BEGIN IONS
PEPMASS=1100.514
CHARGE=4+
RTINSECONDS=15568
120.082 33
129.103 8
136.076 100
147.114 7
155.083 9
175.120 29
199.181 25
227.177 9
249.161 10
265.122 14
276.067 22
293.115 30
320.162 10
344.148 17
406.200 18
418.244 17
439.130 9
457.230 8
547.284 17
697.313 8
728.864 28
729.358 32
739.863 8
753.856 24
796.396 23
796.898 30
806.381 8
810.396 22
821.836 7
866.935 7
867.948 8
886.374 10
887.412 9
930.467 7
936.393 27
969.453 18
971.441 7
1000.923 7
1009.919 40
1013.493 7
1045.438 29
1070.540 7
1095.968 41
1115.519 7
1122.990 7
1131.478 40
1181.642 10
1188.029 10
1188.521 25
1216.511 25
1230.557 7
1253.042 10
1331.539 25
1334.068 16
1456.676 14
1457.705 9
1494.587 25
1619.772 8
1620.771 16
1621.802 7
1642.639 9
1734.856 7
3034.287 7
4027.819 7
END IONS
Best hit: ILDDLFLHTLC[Carbamidomethyl]DYIYELATAFTEFYDSC[Carbamidomethyl]YC[Carbamidomethyl]VEKDR
Conf.: near certain, 99%
Modified residues: carbamidomethylation on C11, carbamidomethylation on C28 and carbamidomethylation on C30
Share of listed intensity explained: 70%
Cleavages seen: 20 of 34
Neutral mass: 4398.027 Da
Residues whose order the peaks leave open: L5-L10, C11-D12, Y15-E16, T22-F24, S27-C28, C30-V31, K33-D34
Ion assignments:
- imm F, 120.082
- imm Y, 136.076
- y1, 175.120
- a2, 199.181
- b2, 227.177
- int C[Carbamidomethyl]D, 276.067
- int YE, 293.115
- int TAF, 320.162
- int LDD, 344.148
- int IYE, 406.200
- y3, 418.244
- int C[Carbamidomethyl]DY, 439.130
- b4, 457.230
- y4, 547.284
- b12^2, 728.864
- y6, 806.381
- b13^2, 810.396
- b14^2, 866.935
- y14^2, 936.393
- y7, 969.453
- y15-18^2, 1000.923
- y15^2, 1009.919
- y16^2, 1045.438
- y17^2, 1095.968
- y18^2, 1131.478
- b10, 1181.642
- y19^2, 1188.029
- y19^2 13C, 1188.521
- y9, 1216.511
- y10, 1331.539
- y21^2, 1334.068
- y11, 1494.587
- b13, 1619.772
- b13 13C, 1620.771

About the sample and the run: Sampled organism(s): Homo sapiens. Recorded for this sample: material: cell line; strain: OVCA433. The peptides come from proteins digested with trypsin. Method used for fragmentation: HCD.